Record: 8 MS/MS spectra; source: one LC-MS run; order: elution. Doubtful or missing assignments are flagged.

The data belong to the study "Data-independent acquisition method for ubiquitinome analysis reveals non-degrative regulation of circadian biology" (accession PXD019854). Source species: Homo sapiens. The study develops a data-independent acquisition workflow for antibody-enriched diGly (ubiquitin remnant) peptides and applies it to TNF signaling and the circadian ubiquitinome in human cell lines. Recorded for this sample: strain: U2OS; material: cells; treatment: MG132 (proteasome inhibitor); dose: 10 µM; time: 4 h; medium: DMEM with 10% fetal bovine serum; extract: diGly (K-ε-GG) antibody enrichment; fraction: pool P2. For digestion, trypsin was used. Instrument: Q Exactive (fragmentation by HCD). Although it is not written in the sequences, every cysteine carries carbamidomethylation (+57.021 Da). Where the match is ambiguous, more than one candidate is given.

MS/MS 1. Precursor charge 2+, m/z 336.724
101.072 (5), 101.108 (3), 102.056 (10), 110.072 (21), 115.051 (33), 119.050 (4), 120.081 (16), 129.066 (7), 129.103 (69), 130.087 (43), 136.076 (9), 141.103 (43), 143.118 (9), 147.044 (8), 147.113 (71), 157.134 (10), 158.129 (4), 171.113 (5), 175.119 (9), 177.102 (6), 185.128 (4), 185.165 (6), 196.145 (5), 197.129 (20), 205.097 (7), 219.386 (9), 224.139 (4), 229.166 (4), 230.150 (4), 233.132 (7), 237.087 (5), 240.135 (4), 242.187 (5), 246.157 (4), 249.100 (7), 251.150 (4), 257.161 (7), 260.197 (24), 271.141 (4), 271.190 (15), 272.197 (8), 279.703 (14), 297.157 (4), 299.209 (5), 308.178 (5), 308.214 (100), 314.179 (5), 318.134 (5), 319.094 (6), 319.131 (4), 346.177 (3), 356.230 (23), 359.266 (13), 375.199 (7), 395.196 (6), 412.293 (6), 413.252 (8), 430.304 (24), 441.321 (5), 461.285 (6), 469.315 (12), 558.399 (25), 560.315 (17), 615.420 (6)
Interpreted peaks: nothing assigned
Ranking: none found

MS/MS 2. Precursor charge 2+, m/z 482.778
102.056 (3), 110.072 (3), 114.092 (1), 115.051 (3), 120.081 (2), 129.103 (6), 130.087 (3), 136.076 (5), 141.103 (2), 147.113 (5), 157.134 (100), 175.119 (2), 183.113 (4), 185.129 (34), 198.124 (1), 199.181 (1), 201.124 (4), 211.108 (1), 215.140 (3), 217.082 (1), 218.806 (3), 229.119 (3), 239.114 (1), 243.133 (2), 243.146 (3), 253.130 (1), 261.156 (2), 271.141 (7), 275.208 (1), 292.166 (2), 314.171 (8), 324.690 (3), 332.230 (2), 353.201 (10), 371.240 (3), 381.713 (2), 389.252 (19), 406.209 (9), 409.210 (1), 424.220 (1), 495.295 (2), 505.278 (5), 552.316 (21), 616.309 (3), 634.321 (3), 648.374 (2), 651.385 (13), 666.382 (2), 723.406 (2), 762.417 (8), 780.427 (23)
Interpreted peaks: y_1 +K = 147.113, y_2 +K[+114.0429] = 389.252, y_3 +Y = 552.316, y_4 +V = 651.385, y_5 +E = 780.427, b_2 +AI = 185.129, b_3 +E = 314.171, y_1-H2O = 129.103, y_1-NH3 = 130.087, y_2-H2O = 371.240, y_5-H2O = 762.417, y_5-H2O(2+) = 381.713, a_2 = 157.134, int. EV-CO = 201.124, int. EV-H2O = 211.108, int. IE-CO = 215.140, int. EV = 229.119, int. IE = 243.133, int. YK[+114.0429] = 406.209, int. VYK[+114.0429] = 505.278, int. EVYK[+114.0429] = 634.321, imm. E = 102.056, imm. Y = 136.076
Ranking: {"AIEVYK[+114.0429]K": "probable, 85%"}

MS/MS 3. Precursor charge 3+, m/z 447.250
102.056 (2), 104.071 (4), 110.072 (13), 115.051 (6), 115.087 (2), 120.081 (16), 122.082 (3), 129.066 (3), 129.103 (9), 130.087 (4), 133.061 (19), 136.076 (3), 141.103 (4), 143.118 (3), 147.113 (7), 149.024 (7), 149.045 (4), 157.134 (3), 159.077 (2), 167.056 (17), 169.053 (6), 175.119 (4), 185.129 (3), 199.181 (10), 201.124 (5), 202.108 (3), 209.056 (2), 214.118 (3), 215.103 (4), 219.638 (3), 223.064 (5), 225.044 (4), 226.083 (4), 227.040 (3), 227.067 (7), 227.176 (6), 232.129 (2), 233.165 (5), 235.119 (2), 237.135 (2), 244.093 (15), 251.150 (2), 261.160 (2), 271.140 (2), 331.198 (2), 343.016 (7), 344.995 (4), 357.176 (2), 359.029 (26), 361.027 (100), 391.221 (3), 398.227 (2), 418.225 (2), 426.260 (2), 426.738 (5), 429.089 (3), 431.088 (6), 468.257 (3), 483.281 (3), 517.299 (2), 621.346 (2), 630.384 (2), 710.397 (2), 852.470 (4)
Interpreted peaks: nothing assigned
Ranking: none found

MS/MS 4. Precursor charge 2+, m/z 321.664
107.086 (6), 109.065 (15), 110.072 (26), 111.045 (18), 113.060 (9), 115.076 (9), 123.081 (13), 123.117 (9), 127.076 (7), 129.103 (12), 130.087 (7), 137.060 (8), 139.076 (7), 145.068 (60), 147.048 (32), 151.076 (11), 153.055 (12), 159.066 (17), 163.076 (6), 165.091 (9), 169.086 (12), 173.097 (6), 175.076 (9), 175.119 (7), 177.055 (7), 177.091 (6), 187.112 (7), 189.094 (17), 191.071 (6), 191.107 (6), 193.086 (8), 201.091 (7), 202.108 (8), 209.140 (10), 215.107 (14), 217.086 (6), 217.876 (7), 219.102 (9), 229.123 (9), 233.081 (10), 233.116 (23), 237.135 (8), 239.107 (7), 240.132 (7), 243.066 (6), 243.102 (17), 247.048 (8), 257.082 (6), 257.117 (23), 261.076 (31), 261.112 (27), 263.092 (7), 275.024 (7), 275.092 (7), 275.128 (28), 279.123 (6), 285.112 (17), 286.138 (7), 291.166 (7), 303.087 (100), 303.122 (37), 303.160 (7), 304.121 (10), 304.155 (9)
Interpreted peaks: nothing assigned
Ranking: not identified

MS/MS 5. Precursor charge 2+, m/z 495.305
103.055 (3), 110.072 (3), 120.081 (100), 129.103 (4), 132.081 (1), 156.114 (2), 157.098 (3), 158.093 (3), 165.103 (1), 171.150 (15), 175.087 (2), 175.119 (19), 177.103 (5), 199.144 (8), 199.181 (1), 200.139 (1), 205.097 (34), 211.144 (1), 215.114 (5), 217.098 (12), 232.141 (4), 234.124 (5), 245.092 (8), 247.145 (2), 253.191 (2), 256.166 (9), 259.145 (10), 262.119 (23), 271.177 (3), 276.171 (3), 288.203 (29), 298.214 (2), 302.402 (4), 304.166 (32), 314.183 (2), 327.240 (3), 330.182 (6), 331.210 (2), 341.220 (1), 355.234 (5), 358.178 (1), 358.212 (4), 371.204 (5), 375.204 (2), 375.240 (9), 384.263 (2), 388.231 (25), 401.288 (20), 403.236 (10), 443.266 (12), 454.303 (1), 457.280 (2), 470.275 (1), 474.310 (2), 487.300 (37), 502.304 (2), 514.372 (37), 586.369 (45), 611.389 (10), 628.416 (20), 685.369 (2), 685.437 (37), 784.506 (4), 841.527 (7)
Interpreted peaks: nothing assigned
Ranking: unknown

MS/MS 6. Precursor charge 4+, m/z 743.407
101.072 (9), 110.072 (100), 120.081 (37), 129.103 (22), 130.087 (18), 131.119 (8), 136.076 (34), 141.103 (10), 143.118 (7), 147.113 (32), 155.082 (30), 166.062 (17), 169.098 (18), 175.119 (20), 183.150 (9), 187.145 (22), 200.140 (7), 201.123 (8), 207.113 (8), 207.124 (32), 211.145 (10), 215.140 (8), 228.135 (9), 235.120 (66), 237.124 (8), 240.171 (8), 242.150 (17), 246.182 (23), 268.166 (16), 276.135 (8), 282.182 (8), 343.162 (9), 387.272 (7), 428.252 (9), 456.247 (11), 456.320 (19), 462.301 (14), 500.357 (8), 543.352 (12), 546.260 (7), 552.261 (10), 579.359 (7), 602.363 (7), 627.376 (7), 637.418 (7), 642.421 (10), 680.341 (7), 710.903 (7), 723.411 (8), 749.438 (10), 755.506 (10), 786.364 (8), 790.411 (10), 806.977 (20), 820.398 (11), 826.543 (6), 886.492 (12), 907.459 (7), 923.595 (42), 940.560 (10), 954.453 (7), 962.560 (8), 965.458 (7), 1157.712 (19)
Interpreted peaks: y_1 +K = 147.113, y_2 +V = 246.182, y_4 +PI = 456.320, y_5 +S = 543.352, y_6 +V = 642.421, y_7 +I = 755.506, y_8 +A = 826.543, y_9 +P = 923.595, y_9(2+) = 462.301, y_11 +PH = 1157.712, y_11(2+) = 579.359, y_16(2+) = 806.977, y_19(2+) +PGL = 940.560, y_19(3+) = 627.376, b_7 = 786.364, b_9 +PA = 954.453, b_10(2+) +H = 546.260, b_18(2+) = 907.459, y_1-H2O = 129.103, y_1-NH3 = 130.087, b_5-CH4SO = 552.261, a_2 = 207.113, int. AP-CO = 141.103, int. PG = 155.082, int. AP = 169.098, int. LP-CO = 183.150, int. PH-CO = 207.124, int. LP = 211.145, int. PH = 235.120, int. VAP = 268.166, int. PAI = 282.182, int. PTSG = 343.162, int. PTSGI = 456.247, imm. H = 110.072, imm. F = 120.081
Ranking: {"FSPHM[+15.9949]VAPAHPGLPTSGIPHPAIVSPIVK": "probable, 90%"}

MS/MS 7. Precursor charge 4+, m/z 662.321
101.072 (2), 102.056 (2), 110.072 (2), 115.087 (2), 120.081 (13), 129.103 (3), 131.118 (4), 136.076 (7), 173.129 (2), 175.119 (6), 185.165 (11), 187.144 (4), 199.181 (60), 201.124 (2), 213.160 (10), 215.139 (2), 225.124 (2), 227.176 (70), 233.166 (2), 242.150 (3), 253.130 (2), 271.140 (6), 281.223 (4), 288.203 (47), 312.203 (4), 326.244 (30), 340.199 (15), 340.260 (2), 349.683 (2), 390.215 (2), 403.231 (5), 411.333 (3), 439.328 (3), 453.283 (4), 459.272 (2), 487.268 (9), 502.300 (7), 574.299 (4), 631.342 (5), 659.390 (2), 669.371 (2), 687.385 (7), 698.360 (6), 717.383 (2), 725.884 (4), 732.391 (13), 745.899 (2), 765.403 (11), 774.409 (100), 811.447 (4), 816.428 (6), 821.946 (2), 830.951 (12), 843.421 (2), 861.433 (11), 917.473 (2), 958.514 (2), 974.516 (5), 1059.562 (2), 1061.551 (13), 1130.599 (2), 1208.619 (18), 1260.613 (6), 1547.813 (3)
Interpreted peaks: nothing assigned
Ranking: none found

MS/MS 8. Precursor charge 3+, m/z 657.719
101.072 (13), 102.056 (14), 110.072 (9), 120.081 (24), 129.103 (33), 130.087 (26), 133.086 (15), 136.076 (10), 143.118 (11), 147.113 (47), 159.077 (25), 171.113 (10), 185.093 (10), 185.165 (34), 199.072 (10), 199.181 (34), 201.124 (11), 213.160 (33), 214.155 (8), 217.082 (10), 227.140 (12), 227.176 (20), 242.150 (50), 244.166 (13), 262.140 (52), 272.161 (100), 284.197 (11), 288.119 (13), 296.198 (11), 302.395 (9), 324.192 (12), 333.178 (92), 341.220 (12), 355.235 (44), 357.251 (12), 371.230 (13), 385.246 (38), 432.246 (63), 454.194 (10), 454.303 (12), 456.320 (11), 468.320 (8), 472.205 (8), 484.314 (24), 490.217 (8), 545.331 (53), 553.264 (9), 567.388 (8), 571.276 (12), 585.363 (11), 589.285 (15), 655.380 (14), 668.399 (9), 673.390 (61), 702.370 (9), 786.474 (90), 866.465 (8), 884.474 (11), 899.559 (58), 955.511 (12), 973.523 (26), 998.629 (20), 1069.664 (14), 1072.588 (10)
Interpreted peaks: y_1 +K = 147.113, y_2 +D = 262.140, y_3 +A = 333.178, y_4 +V = 432.246, y_5 +L = 545.331, y_6 +Q = 673.390, y_7 +L = 786.474, y_8 +L = 899.559, y_9 +V = 998.629, y_10 +A = 1069.664, b_2 +TG = 159.077, b_3 +I = 272.161, b_4 +I = 385.246, b_5 +V = 484.314, b_6 +T = 585.363, b_10 = 973.523, b_11 +V = 1072.588, y_1-H2O = 129.103, y_1-NH3 = 130.087, y_6-H2O = 655.380, b_7-H2O = 668.399, b_9-H2O = 884.474, b_10-H2O = 955.511, a_3 = 244.166, a_4 = 357.251, a_5 = 456.320, int. GI-CO = 143.118, int. GI = 171.113, int. IV-CO = 185.165, int. SE-H2O = 199.072, int. II-CO = 199.181, int. VT = 201.124, int. IV = 213.160, int. LQ-CO = 214.155, int. SE = 217.082, int. II = 227.176, int. LQ = 242.150, int. GII = 284.197, int. SEA = 288.119, int. QLV = 341.220, int. LLQ = 355.235, int. VLLQ = 454.303, int. LLQL = 468.320, imm. Q = 101.072, imm. E = 102.056
Ranking: {"TGIIVTTSEAVLLQLVADK": "confident, 99%"}